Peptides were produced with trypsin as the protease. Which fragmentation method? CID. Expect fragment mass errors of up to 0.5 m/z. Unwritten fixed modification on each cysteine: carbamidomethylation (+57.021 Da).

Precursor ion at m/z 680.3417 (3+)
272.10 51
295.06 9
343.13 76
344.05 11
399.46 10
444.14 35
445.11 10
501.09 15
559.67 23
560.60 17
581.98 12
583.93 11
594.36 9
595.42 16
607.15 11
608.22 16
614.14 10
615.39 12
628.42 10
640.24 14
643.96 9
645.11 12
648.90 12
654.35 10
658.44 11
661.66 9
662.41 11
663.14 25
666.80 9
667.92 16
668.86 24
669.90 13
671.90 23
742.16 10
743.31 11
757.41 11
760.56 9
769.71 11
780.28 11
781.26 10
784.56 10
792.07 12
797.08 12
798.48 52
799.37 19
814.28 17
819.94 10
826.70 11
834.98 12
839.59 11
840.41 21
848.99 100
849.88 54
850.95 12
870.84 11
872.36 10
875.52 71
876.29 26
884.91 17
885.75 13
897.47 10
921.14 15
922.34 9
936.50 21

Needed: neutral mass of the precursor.
2038.003 Da = 3 × (m/z − 1.00728).

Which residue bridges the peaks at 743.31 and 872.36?
A difference of 129.05 is observed; it matches glutamate (E), residue mass 129.04.

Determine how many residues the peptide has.
A total of 18 residues.

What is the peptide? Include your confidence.
1) LNSSVLEEFVAENYTAPR	0.99

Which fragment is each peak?
y2 at 272.10 | y3 at 343.13 | y4 at 444.14 | y4 isotope at 445.11 | b10^2+ at 559.67 | b11^2+ at 595.42 | y5 at 607.15 | y11^2+ at 648.90 | b7 at 743.31 | y13^2+ at 769.71 | b14^2+ at 798.48 | b15^2+ at 848.99 | b8 at 872.36 | b16-H2O^2+ at 875.52

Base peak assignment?
Peak m/z 848.99 -> b15^2+: the first 15 residues (LNSSVLEEFVAENYT), charge 2+.

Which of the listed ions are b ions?
b7, b8, b10, b11, b14 and b15.

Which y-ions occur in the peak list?
y2, y3, y4, y5, y11 and y13.

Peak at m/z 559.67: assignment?
The ion observed at m/z 559.67 is b10^2+. It represents the first 10 residues (LNSSVLEEFV), charge 2+.